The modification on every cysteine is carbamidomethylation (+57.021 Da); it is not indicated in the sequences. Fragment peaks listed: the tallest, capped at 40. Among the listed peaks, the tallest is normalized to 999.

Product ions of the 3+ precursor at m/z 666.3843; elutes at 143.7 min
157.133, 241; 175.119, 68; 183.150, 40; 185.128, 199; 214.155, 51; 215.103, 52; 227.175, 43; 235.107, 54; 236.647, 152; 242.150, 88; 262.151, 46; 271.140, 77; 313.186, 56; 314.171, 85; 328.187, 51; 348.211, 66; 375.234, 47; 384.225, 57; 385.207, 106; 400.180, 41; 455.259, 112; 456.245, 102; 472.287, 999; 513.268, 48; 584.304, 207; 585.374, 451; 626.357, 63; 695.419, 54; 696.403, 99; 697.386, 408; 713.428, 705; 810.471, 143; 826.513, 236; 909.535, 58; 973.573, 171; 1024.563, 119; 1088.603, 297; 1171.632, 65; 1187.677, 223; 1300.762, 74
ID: ALEAAQIIVDFLQLPLSR - 0.99
Molecular formula: C92H153N23O26 | Theoretical neutral mass: 1996.1357 Da | Precursor mass error: -2.3 ppm | Matched intensity: 97% | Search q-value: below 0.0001 | From protein: Pseudouridine-5'-phosphatase (Pudp, G3HJM4) | Neutral mass: 1996.131 Da | Stretches of unproven order: A1-L2
Explained peaks:
157.133, 241 = a2; 175.119, 68 = y1; 183.150, 40 = ?; 185.128, 199 = b2; 214.155, 51 = int(QI-CO); 215.103, 52 = int(VD); 227.175, 43 = int(II); 235.107, 54 = ?; 236.647, 152 = y4++; 242.150, 88 = int(QI); 262.151, 46 = y2; 271.140, 77 = int(AAQ); 313.186, 56 = int(AQI); 314.171, 85 = b3; 328.187, 51 = int(IVD); 348.211, 66 = y6-H2O++; 375.234, 47 = y3; 384.225, 57 = int(AAQI); 385.207, 106 = b4; 400.180, 41 = int(EAAQ); 455.259, 112 = y4-NH3; 456.245, 102 = b5; 472.287, 999 = y4; 513.268, 48 = ?; 584.304, 207 = b6; 585.374, 451 = y5; 626.357, 63 = ?; 695.419, 54 = y6-H2O; 696.403, 99 = y6-NH3; 697.386, 408 = b7; 713.428, 705 = y6; 810.471, 143 = b8; 826.513, 236 = y7; 909.535, 58 = b9; 973.573, 171 = y8; 1024.563, 119 = b10; 1088.603, 297 = y9; 1171.632, 65 = b11; 1187.677, 223 = y10; 1300.762, 74 = y11

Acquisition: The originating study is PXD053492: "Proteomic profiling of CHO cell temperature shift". Taxon: Cricetulus griseus. The sample: strain: CHO-K1 (monoclonal antibody producing); material: cells; medium: SFM-II; treatment: 37 °C (no shift). The enzyme used for digestion was trypsin. Note that the data were acquired on Orbitrap Eclipse with HCD fragmentation.